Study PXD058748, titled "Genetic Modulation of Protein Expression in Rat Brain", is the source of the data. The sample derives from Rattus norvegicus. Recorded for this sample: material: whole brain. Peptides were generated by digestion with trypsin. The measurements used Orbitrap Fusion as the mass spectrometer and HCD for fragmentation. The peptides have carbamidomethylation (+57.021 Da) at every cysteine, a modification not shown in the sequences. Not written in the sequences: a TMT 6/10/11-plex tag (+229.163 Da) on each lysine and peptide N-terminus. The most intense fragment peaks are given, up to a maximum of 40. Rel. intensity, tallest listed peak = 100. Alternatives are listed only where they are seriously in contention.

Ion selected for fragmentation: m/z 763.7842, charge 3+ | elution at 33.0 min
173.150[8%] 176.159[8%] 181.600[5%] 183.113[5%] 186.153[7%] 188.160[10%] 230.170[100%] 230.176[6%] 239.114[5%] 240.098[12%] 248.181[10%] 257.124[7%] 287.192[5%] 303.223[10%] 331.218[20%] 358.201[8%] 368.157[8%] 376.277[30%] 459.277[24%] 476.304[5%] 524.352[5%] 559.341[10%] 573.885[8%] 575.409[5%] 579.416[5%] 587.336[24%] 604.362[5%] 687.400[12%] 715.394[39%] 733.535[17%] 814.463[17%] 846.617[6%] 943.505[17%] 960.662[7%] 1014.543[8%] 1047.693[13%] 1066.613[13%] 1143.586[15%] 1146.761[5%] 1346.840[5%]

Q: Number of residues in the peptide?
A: 14 residues.

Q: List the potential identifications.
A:
1. TQQQVEAEVSNIKK | 99%

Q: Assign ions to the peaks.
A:
- 230.170: cleaved tag
- 257.124: int(QQ)
- 303.223: a1
- 331.218: b1
- 376.277: y1
- 459.277: b2
- 524.352: y5^2+
- 559.341: a3
- 573.885: y6^2+
- 587.336: b3
- 687.400: a4
- 715.394: b4
- 733.535: y2
- 814.463: b5
- 846.617: y3
- 943.505: b6
- 960.662: y4
- 1014.543: b7
- 1047.693: y5
- 1143.586: b8
- 1146.761: y6
- 1346.840: y8

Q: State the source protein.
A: COP9 (Constitutive photomorphogenic) homolog, subunit 7b (Arabidopsis thaliana) (Predicted), isoform CRA_b (Cops7b, A6JWJ3), residues 263 to 276.